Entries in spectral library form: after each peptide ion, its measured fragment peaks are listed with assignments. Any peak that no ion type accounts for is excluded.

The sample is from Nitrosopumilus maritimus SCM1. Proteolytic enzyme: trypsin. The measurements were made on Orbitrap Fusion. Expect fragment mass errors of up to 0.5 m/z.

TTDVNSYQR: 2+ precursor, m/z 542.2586
136.05: 27 <immonium Y>, 175.11: 551 <y_1+ or a_2+>, 185.11: 152 <b_2-H2O+>, 203.10: 283 <b_2+>, 286.19: 45 <y_2-NH3+>,
300.14: 171 <b_3-H2O+>, 303.24: 58 <y_2+>, 318.19: 307 <b_3+>, 389.19: 85 <a_4+>, 399.26: 65 <b_4-H2O+>,
417.25: 29 <b_4+>, 449.23: 25 <y_3-NH3+>, 466.28: 148 <y_3+>, 467.28: 48 <y_3+ iso1>, 553.38: 250 <y_4+>,
554.35: 72 <y_4+ iso1>, 649.37: 54 <y_5-H2O+>, 650.41: 119 <y_5-NH3+>, 651.33: 48 <y_5-NH3+ iso1>, 667.38: 745 <y_5+>,
668.37: 336 <y_5+ iso1>, 749.42: 35 <y_6-NH3+>, 766.44: 428 <y_6+>, 767.47: 196 <y_6+ iso1>, 863.49: 47 <y_7-H2O+>,
881.48: 999 <y_7+>, 882.47: 481 <y_7+ iso1>, 982.54: 76 <y_8+>, 983.54: 47 <y_8+ iso1>
Chance of being right: 0.99

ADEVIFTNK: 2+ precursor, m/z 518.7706
120.14: 57 <immonium F>, 129.16: 164 <y_1-H2O+>, 147.16: 66 <y_1+>, 159.10: 293 <a_2+>, 169.14: 75 <b_2-H2O+>,
187.13: 672 <b_2+>, 244.18: 62 <y_2-NH3+>, 261.18: 318 <y_2+>, 288.19: 35 <a_3+>, 298.15: 62 <b_3-H2O+>,
316.16: 608 <b_3+>, 344.22: 149 <y_3-H2O+>, 362.24: 446 <y_3+>, 363.23: 83 <y_3+ iso1>, 387.19: 92 <a_4+>,
397.28: 80 <b_4-H2O+>, 415.22: 181 <b_4+>, 416.25: 34 <b_4+ iso1>, 491.34: 88 <y_4-H2O+>, 509.31: 693 <y_4+>,
528.32: 30 <b_5+>, 604.41: 50 <y_5-H2O+>, 622.42: 999 <y_5+>, 623.40: 363 <y_5+ iso1>, 721.51: 406 <y_6+>,
722.46: 188 <y_6+ iso1>, 832.52: 56 <y_7-H2O+>, 850.49: 289 <y_7+>, 851.55: 165 <y_7+ iso1>, 965.55: 81 <y_8+>
Chance of being right: 0.99

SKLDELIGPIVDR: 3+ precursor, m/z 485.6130
175.16: 238 <y_1+>, 199.19: 50 <b_2-NH3+>, 216.22: 45 <b_2+>, 290.16: 68 <y_2+>, 300.21: 403 <y_5++>,
311.27: 37 <b_3-H2O+>, 328.76: 102 <y_6++>, 329.28: 102 <b_3+>, 385.27: 28 <y_7++>, 389.29: 564 <y_3+>,
390.26: 102 <y_3+ iso1>, 444.32: 102 <b_4+>, 502.38: 476 <y_4+>, 503.37: 139 <y_4+ iso1>, 573.33: 203 <b_5+>,
599.44: 541 <y_5+>, 600.41: 180 <y_5+ iso1>, 656.44: 999 <y_6+>, 657.41: 335 <y_6+ iso1>, 668.41: 98 <b_6-H2O+>,
686.43: 582 <b_6+>, 687.40: 202 <b_6+ iso1>, 769.49: 119 <y_7+>, 770.55: 55 <y_7+ iso1>, 799.48: 77 <b_7+>,
800.50: 44 <b_7+ iso1>, 856.57: 66 <b_8+>, 857.48: 37 <b_8+ iso1>
Chance of being right: 0.99